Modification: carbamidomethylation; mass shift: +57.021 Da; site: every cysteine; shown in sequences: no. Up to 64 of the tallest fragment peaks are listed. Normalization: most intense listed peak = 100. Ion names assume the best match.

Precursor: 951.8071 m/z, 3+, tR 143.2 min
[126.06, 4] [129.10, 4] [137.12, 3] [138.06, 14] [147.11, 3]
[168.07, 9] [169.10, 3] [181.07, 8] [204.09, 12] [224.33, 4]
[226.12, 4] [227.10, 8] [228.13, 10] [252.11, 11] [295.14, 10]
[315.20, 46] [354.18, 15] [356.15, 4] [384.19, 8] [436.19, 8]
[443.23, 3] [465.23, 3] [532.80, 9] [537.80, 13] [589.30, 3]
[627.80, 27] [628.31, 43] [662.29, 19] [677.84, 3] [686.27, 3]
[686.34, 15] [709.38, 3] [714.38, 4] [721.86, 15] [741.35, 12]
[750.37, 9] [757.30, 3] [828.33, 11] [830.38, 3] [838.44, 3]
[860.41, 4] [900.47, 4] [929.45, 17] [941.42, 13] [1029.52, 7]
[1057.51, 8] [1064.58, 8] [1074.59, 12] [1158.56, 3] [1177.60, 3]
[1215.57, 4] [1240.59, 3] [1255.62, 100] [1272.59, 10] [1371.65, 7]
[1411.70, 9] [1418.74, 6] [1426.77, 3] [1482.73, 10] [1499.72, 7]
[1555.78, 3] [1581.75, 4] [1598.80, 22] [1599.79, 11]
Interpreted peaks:
129.10: y1-H2O+
147.11: y1+
169.10: internal-AP
181.07: b1+
227.10: internal-PE
228.13: internal-VQ
252.11: b2+
315.20: y3+
356.15: internal-PEE
436.19: b4+
465.23: b9++
627.80: b13-H2O++
628.31: y13++
662.29: b6+
677.84: y14++
686.34: b14++
721.86: b15++
741.35: b16-H2O++
750.37: b16++
830.38: b8+
900.47: y10+
929.45: b9+
1029.52: y11+
1057.51: b10+
1158.56: y12+
1215.57: b12+
1255.62: y13+
1272.59: b13+
1371.65: b14+
1411.70: y15+
1482.73: y16+
1499.72: b16+
1581.75: b17-NH3+
1598.80: b17+
Potential peptides:
- (+43.01)-HAPSPEPAVQGTGVAGVPEESGDAAAIPAK (confidence 0.99)
Theoretical neutral mass: 2852.3941 Da
Backbone bonds with an ion: 18 of 29
Source protein: Uracil-DNA glycosylase (UNG, P13051)
Location: 20-49
Protein's organism: Homo sapiens
Precursor neutral mass: 2852.399 Da

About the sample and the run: The material is from Homo sapiens. Conditions of this sample: material: cells; strain: 143B.TK- and its rho0 derivative (mixed); method: SILAC labelling, Q Exactive; silac mix: rho0 cells versus parental 143B.TK- cells. Proteins were proteolysed with trypsin. Fragmentation was carried out by HCD.